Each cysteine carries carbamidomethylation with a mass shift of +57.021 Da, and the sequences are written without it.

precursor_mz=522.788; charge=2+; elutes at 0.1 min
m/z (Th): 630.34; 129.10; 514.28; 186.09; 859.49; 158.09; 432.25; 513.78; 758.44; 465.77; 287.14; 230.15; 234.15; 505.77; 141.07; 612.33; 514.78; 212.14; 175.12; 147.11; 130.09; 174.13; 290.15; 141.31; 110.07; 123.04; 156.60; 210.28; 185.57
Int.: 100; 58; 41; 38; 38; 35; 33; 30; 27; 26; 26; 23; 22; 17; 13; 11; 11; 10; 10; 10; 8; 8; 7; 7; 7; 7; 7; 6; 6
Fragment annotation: {"147.11": "y1 +K", "234.15": "y2 +S", "432.25": "y4 +PT", "630.34": "y6 +PT", "758.44": "y7 +K", "859.49": "y8 +T", "465.77": "y9++ +A", "186.09": "b2 +NA", "287.14": "b3 +T", "129.10": "y1-H2O", "130.09": "y1-NH3", "612.33": "y6-H2O", "158.09": "a2", "513.78": "precursor-H2O++", "212.14": "internal-TK-H2O", "230.15": "internal-TK"}
Call: NATKPTPTSK
Assignment confidence: 99%
Modified residues: none; Matched intensity: 77%; Cleavages seen: 7 of 9; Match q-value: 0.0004; Measured neutral mass: 1043.561 Da; Residues the ladder does not order: P5-T6, P7-T8

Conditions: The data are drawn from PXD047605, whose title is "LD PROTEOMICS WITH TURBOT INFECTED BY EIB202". The sample was taken from Scophthalmus maximus. Conditions of this sample: material: liver lipid droplets; time: 48 hours post-injection; treatment: PBS injection (control). Proteins were proteolysed with trypsin. Peptides were fragmented with HCD and the spectra were recorded on Q Exactive HF.